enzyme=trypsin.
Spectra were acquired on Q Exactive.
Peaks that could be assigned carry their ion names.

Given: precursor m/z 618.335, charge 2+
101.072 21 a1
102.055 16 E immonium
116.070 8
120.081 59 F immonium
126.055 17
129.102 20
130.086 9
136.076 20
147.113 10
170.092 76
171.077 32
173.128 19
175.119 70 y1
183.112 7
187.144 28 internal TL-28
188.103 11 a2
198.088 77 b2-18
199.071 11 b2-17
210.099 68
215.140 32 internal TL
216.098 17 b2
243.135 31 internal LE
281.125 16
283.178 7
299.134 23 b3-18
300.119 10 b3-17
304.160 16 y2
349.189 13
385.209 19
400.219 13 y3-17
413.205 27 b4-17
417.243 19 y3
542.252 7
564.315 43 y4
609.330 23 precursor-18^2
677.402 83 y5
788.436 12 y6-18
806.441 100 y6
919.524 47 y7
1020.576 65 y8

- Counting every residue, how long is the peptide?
  Peptide length = 10 residues.

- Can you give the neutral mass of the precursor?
  Multiplying (m/z − 1.00728) by 2 gives a neutral mass of 1234.655 Da.

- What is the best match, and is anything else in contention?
  * QSTLELFLER - high, 99%

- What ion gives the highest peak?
  m/z 806.441 = y6; the last 6 residues (ELFLER), charge 1+.

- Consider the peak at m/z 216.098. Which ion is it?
  The peak at m/z 216.098 is the ion b2, which here means the first 2 residues (QS), charge 1+.

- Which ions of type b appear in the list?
  b2.